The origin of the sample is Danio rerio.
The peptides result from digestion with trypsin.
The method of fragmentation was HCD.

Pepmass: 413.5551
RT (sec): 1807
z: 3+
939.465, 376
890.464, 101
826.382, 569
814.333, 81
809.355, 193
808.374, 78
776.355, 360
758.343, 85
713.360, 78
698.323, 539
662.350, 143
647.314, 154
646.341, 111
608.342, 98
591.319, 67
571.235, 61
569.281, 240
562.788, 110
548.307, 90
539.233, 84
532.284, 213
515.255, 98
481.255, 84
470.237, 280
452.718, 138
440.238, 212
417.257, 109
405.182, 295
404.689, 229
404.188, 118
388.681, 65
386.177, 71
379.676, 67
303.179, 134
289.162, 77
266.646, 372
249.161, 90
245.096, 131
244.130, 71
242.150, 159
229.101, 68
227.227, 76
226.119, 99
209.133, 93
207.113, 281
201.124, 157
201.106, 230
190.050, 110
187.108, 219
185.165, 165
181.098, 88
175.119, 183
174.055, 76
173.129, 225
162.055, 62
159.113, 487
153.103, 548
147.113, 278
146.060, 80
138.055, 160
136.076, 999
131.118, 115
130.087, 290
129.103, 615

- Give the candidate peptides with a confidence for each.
  LSVLQEEHQR
Confidence in the match: secure, 99%
Lower-ranked matches: none

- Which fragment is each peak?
  175.119 -> y1 | 303.179 -> y2 | 440.238 -> y3 | 569.281 -> y4 | 698.323 -> y5 | 826.382 -> y6 | 939.465 -> y7 | 470.237 -> y7^2 | 201.124 -> b2 | 808.374 -> y6-H2O | 809.355 -> y6-NH3 | 404.689 -> y6-H2O^2 | 405.182 -> y6-NH3^2 | 173.129 -> a2

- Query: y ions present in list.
  y1, y2, y3, y4, y5, y6 and y7.

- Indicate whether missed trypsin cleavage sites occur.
  No missed cleavages.

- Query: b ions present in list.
  b2.

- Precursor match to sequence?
  The expected m/z is 413.5544, making the error +1.6 ppm.